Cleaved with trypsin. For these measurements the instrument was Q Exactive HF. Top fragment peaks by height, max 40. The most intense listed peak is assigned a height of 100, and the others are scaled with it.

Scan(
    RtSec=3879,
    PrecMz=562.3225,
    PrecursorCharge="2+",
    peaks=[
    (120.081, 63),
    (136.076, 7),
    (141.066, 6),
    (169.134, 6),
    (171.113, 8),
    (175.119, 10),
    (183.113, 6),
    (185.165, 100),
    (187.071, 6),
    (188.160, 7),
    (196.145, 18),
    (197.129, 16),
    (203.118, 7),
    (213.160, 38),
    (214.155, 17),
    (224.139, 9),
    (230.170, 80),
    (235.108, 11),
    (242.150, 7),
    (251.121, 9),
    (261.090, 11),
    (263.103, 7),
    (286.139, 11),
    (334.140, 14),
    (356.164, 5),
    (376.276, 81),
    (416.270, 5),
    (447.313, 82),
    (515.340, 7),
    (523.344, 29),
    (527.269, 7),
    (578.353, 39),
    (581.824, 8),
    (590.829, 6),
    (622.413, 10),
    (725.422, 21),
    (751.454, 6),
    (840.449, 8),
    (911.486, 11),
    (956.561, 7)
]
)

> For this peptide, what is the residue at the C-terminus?
The residue is lysine (K).

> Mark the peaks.
m/z 120.081: Imm-F
m/z 171.113: internal VA
m/z 185.165: a2
m/z 187.071: internal AD
m/z 213.160: b2
m/z 230.170: cleaved tag
m/z 235.108: internal DF-CO
m/z 263.103: internal DF
m/z 286.139: internal VAD
m/z 334.140: internal ADF
m/z 376.276: y1
m/z 447.313: y2
m/z 578.353: y3
m/z 725.422: y4
m/z 840.449: y5
m/z 911.486: y6

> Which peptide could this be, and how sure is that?
LVADFMAK(+229.16)
P(correct): 99%